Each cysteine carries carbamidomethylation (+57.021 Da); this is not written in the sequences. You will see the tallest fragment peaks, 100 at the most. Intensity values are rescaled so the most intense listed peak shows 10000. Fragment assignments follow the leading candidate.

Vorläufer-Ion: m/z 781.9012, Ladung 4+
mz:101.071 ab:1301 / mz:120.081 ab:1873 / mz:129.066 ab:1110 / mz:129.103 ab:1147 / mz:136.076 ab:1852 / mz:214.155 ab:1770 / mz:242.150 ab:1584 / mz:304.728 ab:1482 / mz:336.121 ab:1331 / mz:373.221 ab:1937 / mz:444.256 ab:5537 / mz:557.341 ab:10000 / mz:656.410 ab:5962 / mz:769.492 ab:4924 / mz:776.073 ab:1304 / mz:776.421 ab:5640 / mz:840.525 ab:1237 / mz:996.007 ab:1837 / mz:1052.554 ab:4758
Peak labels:
- 373.221: y3
- 444.256: y4
- 557.341: y5
- 656.410: y6
- 769.492: y7
- 840.525: y8
- 214.155: int. LQ-CO
- 242.150: int. LQ
- 101.071: Q immonium
- 120.081: F immonium
- 136.076: Y immonium
Leading candidate: TATFCSGILQQLDYAVVECQALVLAPTR
Confidence: 0.60

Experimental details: The protease here was trypsin. The spectra were recorded on Q Exactive.